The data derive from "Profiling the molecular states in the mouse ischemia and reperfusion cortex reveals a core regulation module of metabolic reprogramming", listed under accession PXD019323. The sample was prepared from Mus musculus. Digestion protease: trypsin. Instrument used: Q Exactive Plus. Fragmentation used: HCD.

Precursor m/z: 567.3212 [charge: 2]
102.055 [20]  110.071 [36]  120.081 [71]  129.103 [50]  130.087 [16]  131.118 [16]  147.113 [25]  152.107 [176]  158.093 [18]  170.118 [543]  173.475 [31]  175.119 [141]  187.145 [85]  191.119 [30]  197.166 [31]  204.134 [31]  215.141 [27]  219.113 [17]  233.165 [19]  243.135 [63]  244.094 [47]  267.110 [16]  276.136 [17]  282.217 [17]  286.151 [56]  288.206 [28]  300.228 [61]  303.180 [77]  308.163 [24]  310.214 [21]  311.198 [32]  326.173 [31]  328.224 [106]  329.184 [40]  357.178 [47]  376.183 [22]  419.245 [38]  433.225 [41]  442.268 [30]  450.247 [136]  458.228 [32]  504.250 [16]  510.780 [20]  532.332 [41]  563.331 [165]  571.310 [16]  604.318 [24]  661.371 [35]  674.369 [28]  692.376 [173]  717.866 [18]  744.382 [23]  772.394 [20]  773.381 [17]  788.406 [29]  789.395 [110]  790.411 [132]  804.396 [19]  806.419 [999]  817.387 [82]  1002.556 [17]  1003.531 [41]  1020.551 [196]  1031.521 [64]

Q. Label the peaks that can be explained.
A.
| m/z | ion |
|---|---|
| 102.055 | imm. E |
| 120.081 | imm. F |
| 158.093 | y1-NH3 |
| 175.119 | y1 |
| 215.141 | internal-EL-CO |
| 243.135 | internal-EL |
| 244.094 | internal-NE |
| 276.136 | internal-FQ |
| 286.151 | y2-NH3 |
| 300.228 | a2 |
| 303.180 | y2 |
| 310.214 | b2-H2O |
| 311.198 | b2-NH3 |
| 328.224 | b2 |
| 329.184 | internal-K(+86.04)N |
| 357.178 | internal-NEL |
| 433.225 | y3-NH3 |
| 442.268 | b3 |
| 450.247 | y3 |
| 458.228 | internal-K(+86.04)NE |
| 504.250 | internal-NELF |
| 510.780 | y7(2+) |
| 563.331 | y4 |
| 571.310 | b4 |
| 674.369 | y5-H2O |
| 692.376 | y5 |
| 788.406 | y6-H2O |
| 789.395 | y6-NH3 |
| 806.419 | y6 |
| 1003.531 | y7-NH3 |
| 1020.551 | y7 |

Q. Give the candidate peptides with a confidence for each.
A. LK(+86.04)NELFQR (fairly confident, 90%)